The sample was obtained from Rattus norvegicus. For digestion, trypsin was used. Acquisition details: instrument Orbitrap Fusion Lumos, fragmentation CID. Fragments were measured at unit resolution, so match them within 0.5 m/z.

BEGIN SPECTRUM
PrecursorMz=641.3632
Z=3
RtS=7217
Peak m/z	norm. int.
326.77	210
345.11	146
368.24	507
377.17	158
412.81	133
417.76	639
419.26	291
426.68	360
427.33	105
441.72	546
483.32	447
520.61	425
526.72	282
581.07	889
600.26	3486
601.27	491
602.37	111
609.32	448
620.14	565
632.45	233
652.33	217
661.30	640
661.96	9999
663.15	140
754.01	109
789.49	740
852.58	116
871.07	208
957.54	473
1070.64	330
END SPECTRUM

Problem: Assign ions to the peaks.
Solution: b4++ = 326.77 | y2+ = 345.11 | b6-H2O++ = 417.76 | b6++ = 426.68 | b7++ = 483.32 | b12+++ = 581.07 | y5+ = 600.26 | y5+ M+1 = 601.27 | b4+ = 652.33 | b8++ = 661.96 | b11++ = 789.49 | b12++ = 871.07 | y6+ = 957.54 | y7+ = 1070.64

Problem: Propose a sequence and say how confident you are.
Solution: (+229.16)-GHEVTVLK(+229.16)PSAYY - confident, 99%

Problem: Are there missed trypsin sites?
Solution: The peptide contains none.

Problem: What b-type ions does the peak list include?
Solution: b4, b6, b7, b8, b11 and b12.